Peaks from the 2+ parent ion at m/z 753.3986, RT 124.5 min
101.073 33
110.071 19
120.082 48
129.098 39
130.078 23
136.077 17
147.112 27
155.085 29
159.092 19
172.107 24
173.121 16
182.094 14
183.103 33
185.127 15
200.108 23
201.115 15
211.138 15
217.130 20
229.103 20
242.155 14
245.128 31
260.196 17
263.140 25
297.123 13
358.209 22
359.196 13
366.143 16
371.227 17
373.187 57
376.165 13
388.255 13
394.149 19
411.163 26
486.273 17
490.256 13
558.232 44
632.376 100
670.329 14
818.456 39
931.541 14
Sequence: QANNFLWPFQLK
Probability: 0.99
PTMs: none
Elemental formula: C73H104N18O17
Calculated monoisotopic mass: 1504.7827 Da
Matched intensity: 54%
Cleavages seen: 6 of 11
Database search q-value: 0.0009
Precursor neutral mass: 1504.783 Da
Order not shown by the fragments: Q1-F5, P8-F9
Peak annotations:
imm(F): 120.082
y(1): 147.112
imm(W): 159.092
a(2): 172.107
b(2)-H2O: 182.094
int(PF): 245.128
y(2): 260.196
y(3)-NH3: 371.227
int(PFQ): 373.187
int(NNF): 376.165
y(3): 388.255
b(4)-NH3: 411.163
int(PFQL): 486.273
b(5)-NH3: 558.232
y(5): 632.376
b(6)-H2O: 670.329
y(6): 818.456
y(7): 931.541

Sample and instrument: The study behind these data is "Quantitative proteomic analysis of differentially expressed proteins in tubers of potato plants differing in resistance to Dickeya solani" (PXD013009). This one is from Solanum tuberosum. Peptides were generated by digestion with trypsin. Mass spectrometer: Q Exactive.